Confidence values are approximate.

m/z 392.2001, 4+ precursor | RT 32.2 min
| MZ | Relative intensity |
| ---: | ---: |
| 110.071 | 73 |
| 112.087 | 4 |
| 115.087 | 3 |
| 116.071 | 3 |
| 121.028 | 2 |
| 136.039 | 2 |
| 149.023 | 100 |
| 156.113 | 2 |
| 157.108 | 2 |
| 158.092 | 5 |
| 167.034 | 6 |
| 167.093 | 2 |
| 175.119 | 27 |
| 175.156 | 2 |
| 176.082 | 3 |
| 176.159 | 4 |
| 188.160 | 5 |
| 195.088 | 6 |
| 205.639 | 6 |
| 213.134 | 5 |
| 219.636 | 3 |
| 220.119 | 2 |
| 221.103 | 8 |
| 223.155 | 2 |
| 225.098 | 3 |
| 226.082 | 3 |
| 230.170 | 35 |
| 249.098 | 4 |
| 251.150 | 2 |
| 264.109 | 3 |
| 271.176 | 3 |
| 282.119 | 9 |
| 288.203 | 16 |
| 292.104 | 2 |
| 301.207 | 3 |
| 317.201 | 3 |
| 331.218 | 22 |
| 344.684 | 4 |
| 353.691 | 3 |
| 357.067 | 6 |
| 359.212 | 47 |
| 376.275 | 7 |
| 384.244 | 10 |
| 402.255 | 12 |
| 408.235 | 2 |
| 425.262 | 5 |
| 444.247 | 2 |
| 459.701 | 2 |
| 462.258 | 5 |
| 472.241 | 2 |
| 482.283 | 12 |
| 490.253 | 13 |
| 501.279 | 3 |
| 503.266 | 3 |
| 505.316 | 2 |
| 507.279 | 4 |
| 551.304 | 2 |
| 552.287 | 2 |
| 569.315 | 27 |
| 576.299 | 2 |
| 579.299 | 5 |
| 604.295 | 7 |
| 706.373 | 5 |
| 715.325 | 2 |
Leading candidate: [TMT6plex]-EMNQQHSGHIR
Probability correct: 0.99
Chemical formula: C61[13C]4H105N22[15N]O20S
Theoretical neutral mass: 1564.7731 Da
Mass error: -1.2 ppm
Taxon: Homo sapiens
Identified fragments:
H immonium	110.071
b1	359.212
cleaved tag	230.170
y1	175.119
y5	569.315
a1	331.218
y2	288.203
b2	490.253
y4	482.283
internal HSG	282.119
b3	604.295
internal GH	195.088
y6	706.373
y1-NH3	158.092
y3	425.262
a2	462.258
y3(2+)	213.134
R-NH3 immonium	112.087
y6-H2O(2+)	344.684
internal HSG-H2O	264.109
internal HS	225.098
y2-NH3	271.176
y6(2+)	353.691
y5-H2O	551.304
internal HI	251.150
a3	576.299
b2-H2O	472.241
y5-NH3	552.287
y1-H2O	157.108
internal GH-CO	167.093
internal HI-CO	223.155
y3-NH3	408.235
b4-NH3	715.325

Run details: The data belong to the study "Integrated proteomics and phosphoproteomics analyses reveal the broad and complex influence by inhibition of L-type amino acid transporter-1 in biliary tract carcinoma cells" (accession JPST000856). The sample originates from Homo sapiens. Recorded for this sample: strain: KKU-213; material: biliary tract cancer cells; extract: whole proteome. Digestion protease: trypsin. Acquisition was done on Q Exactive.